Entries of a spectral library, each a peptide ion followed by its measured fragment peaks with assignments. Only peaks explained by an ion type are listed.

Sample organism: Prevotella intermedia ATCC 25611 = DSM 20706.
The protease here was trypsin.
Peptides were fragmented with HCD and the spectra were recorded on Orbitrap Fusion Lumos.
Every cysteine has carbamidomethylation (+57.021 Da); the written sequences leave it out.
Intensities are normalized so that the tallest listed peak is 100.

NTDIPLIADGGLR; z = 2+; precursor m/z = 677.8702
175.1188 2 y1
183.1491 2 internal-IP-CO
188.1028 5 a2
198.0872 4 b2-H2O
199.0712 4 b2-NH3
211.1440 3 internal-IP
216.0978 39 b2
227.1753 2 internal-LI
313.1143 7 b3-H2O
314.0984 3 b3-NH3
324.2287 1 internal-IPL
331.1248 26 b3
402.2460 13 y4
416.2139 3 a4
426.1989 1 b4-H2O
444.2089 3 b4
456.2692 5 y9++
517.2730 2 y5
588.3103 8 y6
701.3939 7 y7
814.4774 4 y8
893.5210 1 y9-H2O
894.5078 2 y9-NH3
911.5300 100 y9
1024.6135 5 y10
1139.6405 9 y11
Confidence: 99%